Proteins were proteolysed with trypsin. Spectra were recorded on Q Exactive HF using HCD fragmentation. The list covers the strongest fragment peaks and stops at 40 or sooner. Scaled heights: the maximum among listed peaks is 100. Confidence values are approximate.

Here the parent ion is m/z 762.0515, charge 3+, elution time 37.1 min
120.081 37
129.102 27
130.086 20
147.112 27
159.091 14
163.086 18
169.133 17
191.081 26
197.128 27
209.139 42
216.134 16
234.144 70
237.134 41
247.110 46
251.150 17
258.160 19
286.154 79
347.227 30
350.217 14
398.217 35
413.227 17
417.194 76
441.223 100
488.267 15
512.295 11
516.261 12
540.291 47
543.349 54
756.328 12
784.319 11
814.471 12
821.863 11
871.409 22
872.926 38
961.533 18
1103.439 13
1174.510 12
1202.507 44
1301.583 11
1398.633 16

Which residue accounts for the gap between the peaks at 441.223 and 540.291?
The interval measures 99.068 and matches valine (V), residue mass 99.068.

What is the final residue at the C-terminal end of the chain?
Lysine, K.

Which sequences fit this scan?
[+43.0058]-FLHVPDTFEGHFDGVPVISK (confidence 0.85)

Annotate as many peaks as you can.
y1 147.112
y2 234.144
y3 347.227
y5 543.349
y8 814.471
y9 961.533
y16²⁺ 872.926
b1 191.081
b3 441.223
b4 540.291
b14²⁺ 821.863
y1-H2O 129.102
y1-NH3 130.086
y2-H2O 216.134
b2-H2O 286.154
a1 163.086
a3 413.227
a4 512.295
internal-VP-CO 169.133
internal-VP 197.128
internal-HV-CO 209.139
internal-HV 237.134
internal-LH 251.150
internal-LHV 350.217
Imm-F 120.081